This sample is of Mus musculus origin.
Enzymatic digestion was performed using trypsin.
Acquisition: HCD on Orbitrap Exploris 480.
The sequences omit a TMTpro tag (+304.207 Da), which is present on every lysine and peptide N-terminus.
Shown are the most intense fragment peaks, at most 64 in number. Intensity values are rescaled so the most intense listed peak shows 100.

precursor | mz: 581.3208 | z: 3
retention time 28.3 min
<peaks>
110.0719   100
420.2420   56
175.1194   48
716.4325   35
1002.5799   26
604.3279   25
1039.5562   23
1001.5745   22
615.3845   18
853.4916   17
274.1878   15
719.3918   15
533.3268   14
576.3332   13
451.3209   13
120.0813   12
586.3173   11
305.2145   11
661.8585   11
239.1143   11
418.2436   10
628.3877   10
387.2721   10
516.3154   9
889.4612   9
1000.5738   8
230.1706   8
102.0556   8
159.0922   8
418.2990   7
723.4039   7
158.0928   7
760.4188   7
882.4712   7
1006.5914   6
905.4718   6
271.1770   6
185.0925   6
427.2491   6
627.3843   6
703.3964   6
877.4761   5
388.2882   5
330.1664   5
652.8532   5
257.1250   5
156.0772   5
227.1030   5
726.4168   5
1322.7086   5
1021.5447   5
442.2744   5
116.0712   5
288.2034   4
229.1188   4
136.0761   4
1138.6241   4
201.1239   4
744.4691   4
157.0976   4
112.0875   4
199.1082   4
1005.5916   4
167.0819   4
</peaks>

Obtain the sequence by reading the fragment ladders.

The precursor ion (m/z 581.3208, charge 3+) has a neutral mass of 1740.941 Da.

For the y series, read from the C-terminus and start from water plus a proton (19.018):
y1 175.1194: +156.1016 = R
y2 288.2034: +113.0840 = L/I
y3 387.2721: +99.0687 = V
y4 516.3154: +129.0433 = E
y5 615.3845: +99.0691 = V
y6 716.4325: +101.0480 = T
y7 853.4916: +137.0591 = H
y? 1039.5562: +186.0646 = a gap that could be W, or A + D, or E + G
y? 1138.6241: +99.0679 = V
y? 1322.7086: +184.0845 = a gap that could be P + S
The gap from the last y ion to the whole peptide (MH+) is 419.24, which corresponds to D with the terminal +304.21

Here is the b series, read from the N-terminus and starting from a proton (1.007):
b1 420.2420: +419.2347 = D with the terminal +304.21
b3 604.3279: +184.0859 = a gap that could be P + S
b4 703.3964: +99.0685 = V
b5 760.4188: +57.0224 = G
b6 889.4612: +129.0424 = E

Combined: D[184.0859 Da]VGEHTVEVLR. These steps give only the mass of each gap. Mass does not tell L from I, so L stands for either.

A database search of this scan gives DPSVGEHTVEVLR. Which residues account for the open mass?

- PS: calculated 184.085, observed 184.0859
Total: 1740.933 Da calculated, 1740.941 Da from the precursor.

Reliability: firm
Ions assigned: 102.0556 is imm. E | 110.0719 is imm. H | 112.0875 is imm. R-NH3 | 157.0976 is int(VG) | 158.0928 is y1-NH3 | 167.0819 is int(PS-H2O) | 175.1194 is y1 | 185.0925 is int(PS) | 201.1239 is int(TV) | 229.1188 is int(VE) | 239.1143 is int(HT) | 271.1770 is y2-NH3 | 288.2034 is y2 | 305.2145 is intact tag | 330.1664 is int(TVE) | 387.2721 is y3 | 418.2436 is y7-H2O++ | 420.2420 is b1 | 427.2491 is y7++ | 516.3154 is y4 | 576.3332 is a3 | 586.3173 is b3-H2O | 604.3279 is b3 | 615.3845 is y5 | 652.8532 is y12-H2O++ | 661.8585 is y12++ | 703.3964 is b4 | 716.4325 is y6 | 760.4188 is b5 | 853.4916 is y7 | 889.4612 is b6 | 1021.5447 is y9-H2O | 1039.5562 is y9 | 1138.6241 is y10 | 1322.7086 is y12